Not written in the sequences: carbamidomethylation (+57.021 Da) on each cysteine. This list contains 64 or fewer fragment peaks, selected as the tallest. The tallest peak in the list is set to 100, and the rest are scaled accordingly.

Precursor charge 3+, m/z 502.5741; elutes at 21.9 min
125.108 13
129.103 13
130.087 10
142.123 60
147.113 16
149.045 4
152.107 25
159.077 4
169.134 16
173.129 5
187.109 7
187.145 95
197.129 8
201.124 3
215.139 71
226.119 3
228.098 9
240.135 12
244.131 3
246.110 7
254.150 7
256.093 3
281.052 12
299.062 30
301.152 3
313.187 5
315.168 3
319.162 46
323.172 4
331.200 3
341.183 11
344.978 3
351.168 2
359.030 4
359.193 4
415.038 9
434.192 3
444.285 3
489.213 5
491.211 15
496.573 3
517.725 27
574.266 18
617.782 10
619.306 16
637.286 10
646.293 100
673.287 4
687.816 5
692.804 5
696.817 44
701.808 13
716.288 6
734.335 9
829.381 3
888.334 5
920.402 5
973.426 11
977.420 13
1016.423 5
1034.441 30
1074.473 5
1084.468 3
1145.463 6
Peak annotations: 147.11: y1 +K; 319.16: y3 +GD; 434.19: y4 +D; 491.21: y5 +G; 246.11: y5++; 619.31: y6 +K; 734.34: y7 +D; 920.40: y9 +GE; 977.42: y10 +G; 489.21: y10++; 1034.44: y11 +G; 517.73: y11++; 574.27: y12++ +L; 617.78: y13++ +S; 646.29: y14++ +G; 696.82: y15++ +T; 215.14: b2 +LT; 359.19: b4 +GS; 129.10: y1-H2O; 130.09: y1-NH3; 244.13: y2-H2O; 301.15: y3-H2O; 1016.42: y11-H2O; 637.29: y14-H2O++; 687.82: y15-H2O++; 197.13: b2-H2O; 254.15: b3-H2O; 341.18: b4-H2O; 187.15: a2; 331.20: a4; 496.57: precursor-H2O+++; 159.08: internal TG; 173.13: internal SL-CO; 201.12: internal SL; 315.17: internal GSLG
Likeliest peptide: LTGSLGGGEDKGDGDK (0.99)
Modifications: none | Monoisotopic mass: 1504.7005 Da | Error: -0.0 ppm | Share of listed intensity explained: 69% | Backbone bonds with an ion: 13 of 15 | Measured neutral mass: 1504.700 Da

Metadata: Source species: Homo sapiens. How were the ions fragmented? By HCD.